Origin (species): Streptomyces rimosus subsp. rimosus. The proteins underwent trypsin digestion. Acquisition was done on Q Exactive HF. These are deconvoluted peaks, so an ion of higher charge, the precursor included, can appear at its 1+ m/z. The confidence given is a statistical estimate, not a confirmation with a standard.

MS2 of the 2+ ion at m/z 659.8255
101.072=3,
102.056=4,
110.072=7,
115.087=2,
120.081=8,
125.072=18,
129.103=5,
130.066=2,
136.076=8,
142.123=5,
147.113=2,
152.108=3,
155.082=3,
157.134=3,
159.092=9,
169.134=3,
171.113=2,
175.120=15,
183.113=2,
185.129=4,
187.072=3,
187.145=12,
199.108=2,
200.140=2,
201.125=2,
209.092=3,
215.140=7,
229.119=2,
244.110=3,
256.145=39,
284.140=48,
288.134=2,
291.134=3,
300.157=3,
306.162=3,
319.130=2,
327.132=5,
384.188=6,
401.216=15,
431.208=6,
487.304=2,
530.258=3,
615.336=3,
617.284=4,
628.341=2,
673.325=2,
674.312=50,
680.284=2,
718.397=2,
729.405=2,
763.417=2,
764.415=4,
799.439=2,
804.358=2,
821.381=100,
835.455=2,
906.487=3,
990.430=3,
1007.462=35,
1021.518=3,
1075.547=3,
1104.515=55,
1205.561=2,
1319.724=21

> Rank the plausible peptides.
{"LTPWFGSEPER": 0.99}

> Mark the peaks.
[(175.12, "y1"), (401.22, "y3"), (530.26, "y4"), (674.31, "y6"), (821.38, "y7"), (1007.46, "y8"), (1104.52, "y9"), (1205.56, "y10"), (215.14, "b2"), (384.19, "y3-NH3"), (804.36, "y7-NH3"), (990.43, "y8-NH3"), (187.15, "a2"), (171.11, "TP-CO internal"), (199.11, "TP internal"), (256.15, "PW-CO internal"), (284.14, "PW internal"), (431.21, "PWF internal"), (102.06, "imm. E"), (120.08, "imm. F"), (159.09, "imm. W")]

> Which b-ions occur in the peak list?
b2.

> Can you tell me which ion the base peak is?
Ion: y7. m/z: 821.381. Corresponds to the last 7 residues (FGSEPER), charge 1+.

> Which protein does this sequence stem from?
Signal peptidase I (lepB2, A0ABY3YXA7), residues 177 to 187 (not unique: other genes encoding it, 1).

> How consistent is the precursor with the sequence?
The calculated m/z comes out at 659.8250, for an error of +0.8 ppm.